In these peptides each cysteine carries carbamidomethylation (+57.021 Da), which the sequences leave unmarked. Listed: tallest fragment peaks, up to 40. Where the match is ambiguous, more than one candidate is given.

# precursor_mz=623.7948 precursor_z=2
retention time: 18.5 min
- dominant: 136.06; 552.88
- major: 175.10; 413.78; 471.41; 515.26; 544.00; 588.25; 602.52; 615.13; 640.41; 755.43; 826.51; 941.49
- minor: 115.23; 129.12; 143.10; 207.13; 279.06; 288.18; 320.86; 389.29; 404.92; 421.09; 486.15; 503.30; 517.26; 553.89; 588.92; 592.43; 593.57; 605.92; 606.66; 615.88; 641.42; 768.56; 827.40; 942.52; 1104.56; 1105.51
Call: AAYDADHNTLR
Conf.: secure, 99%
Lower-ranked matches: none
Calculated monoisotopic mass: 1245.5738 Da | Precursor mass error: +1.0 ppm | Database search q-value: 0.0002 | Measured neutral mass: 1245.575 Da
What each peak is:
m/z 175.10: y1
m/z 389.29: y3
m/z 503.30: y4
m/z 640.41: y5
m/z 320.86: y5^2
m/z 755.43: y6
m/z 826.51: y7
m/z 413.78: y7^2
m/z 941.49: y8
m/z 471.41: y8^2
m/z 1104.56: y9
m/z 552.88: y9^2
m/z 588.25: y10^2
m/z 143.10: b2
m/z 421.09: b4
m/z 404.92: y7-H2O^2
m/z 544.00: y9-H2O^2
m/z 115.23: a2
m/z 288.18: b3-H2O or y2
m/z 615.13: precursor-H2O^2
m/z 136.06: imm. Y
m/z 641.42: y5 M+1
m/z 827.40: y7 M+1
m/z 942.52: y8 M+1
m/z 1105.51: y9 M+1

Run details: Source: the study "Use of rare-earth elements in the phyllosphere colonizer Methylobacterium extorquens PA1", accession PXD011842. Sample origin: Methylorubrum extorquens PA1. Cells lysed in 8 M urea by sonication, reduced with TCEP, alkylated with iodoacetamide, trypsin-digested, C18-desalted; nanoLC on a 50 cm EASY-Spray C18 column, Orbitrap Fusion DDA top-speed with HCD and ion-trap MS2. Sample conditions: strain: PA1; material: bacterial cells. The enzyme used for digestion was trypsin. Tandem mass spectra were obtained on Orbitrap Fusion by means of HCD fragmentation. The fragment scans are low resolution (about ±0.5 m/z).